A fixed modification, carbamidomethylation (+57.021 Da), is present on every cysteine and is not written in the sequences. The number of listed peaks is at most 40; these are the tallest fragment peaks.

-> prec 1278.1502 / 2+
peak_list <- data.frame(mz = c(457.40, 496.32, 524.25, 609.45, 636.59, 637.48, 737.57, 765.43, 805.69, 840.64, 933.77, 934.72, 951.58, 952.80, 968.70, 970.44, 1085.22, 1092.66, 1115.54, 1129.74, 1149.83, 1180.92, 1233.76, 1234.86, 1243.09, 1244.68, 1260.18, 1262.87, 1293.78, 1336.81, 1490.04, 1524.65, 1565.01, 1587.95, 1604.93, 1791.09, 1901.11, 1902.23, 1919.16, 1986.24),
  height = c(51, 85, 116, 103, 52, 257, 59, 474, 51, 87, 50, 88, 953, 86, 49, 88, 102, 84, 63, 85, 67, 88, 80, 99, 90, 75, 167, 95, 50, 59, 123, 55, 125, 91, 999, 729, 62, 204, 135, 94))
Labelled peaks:
457.40	y3
496.32	a4
524.25	b4
609.45	a5
637.48	b5
737.57	a6
765.43	b6
933.77	y8-18
934.72	y8-17
951.58	y8
1085.22	y19^2+
1092.66	b9
1149.83	b10
1180.92	y10
1234.86	a11
1244.68	b11-18
1262.87	b11
1293.78	y11
1490.04	b13
1565.01	y14
1587.95	b14-17
1604.93	b14
1791.09	y16
1901.11	y17-18
1902.23	y17-17
1919.16	y17
1986.24	b18
Ranking: {"[Gln->pyro-Glu]-QQFHIQPETGLLNDPNGLIFYK": "high"}
Molecular formula: C119H175N29O34; Precursor mass error: +0.1 ppm; Share of listed intensity explained: 84%; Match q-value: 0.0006; Protein: Sucrose-6-phosphate hydrolase (scrB, A0A0H3K9M9); Neutral mass: 2554.286 Da; Residues the ladder does not order: Q1-F3, P7-E8, P15-L18, F20-K22

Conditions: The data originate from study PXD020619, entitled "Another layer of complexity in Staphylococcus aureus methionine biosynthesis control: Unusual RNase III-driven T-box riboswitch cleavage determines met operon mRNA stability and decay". The biological source of the sample is Staphylococcus aureus subsp. aureus str. Newman. Recorded for this sample: strain: Newman; material: cells; medium: chemically defined medium without methionine; treatment: methionine addition after methionine deprivation; dose: 10 mM methionine. Proteins were subjected to digestion with trypsin. The fragment scans are low resolution (about ±0.5 m/z).